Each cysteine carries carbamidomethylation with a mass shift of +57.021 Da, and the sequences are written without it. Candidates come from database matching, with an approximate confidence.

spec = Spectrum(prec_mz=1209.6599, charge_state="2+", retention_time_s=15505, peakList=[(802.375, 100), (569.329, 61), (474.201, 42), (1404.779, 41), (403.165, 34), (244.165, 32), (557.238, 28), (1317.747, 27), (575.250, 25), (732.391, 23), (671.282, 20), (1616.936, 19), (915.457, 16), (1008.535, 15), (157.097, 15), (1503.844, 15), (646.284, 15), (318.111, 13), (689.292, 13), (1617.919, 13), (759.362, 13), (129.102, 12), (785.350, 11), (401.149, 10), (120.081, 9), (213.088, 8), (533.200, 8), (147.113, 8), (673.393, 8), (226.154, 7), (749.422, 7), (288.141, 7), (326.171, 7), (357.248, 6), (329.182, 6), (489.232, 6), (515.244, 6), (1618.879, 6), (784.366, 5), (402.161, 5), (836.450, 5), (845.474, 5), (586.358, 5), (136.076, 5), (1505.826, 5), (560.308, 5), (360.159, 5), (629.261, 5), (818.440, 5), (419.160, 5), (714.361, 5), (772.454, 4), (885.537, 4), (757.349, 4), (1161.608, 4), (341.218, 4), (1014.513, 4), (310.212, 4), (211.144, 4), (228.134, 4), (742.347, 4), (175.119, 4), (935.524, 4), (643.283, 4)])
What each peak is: 147.113 (y1), 244.165 (y2), 357.248 (y3), 569.329 (y5), 732.391 (y6), 845.474 (y7), 1008.535 (y8), 1317.747 (y11), 1404.779 (y12), 1503.844 (y13), 1616.936 (y14), 157.097 (b1), 288.141 (b2), 403.165 (b3), 474.201 (b4), 575.250 (b5), 689.292 (b6), 802.375 (b7), 915.457 (b8), 226.154 (y2-H2O), 557.238 (b5-H2O), 671.282 (b6-H2O), 784.366 (b7-H2O), 785.350 (b7-NH3), 129.102 (a1), 211.144 (int(PL)), 213.088 (int(PD)), 228.134 (int(NI)), 310.212 (int(PLV)), 318.111 (int(MDA)), 326.171 (int(PDI)), 329.182 (int(TNI)), 341.218 (int(NIL)), 402.161 (int(DATN)), 419.160 (int(MDAT)), 489.232 (int(LYPD)), 586.358 (int(PLVYL)), 749.422 (int(PLVYLY)), 136.076 (Imm-Y)
Ranked matches:
- (carb)-IMDATNILVSPLVYLYPDIPK - high
Monoisotopic mass: 2417.2916 Da
Cleavages seen: 17 of 20
Source protein: Signal transducer and activator of transcription 3 (STAT3, P40763)
Residues: 659-679
Taxon: Homo sapiens

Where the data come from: Organism(s): Homo sapiens. The proteins underwent trypsin digestion. Fragmentation by HCD.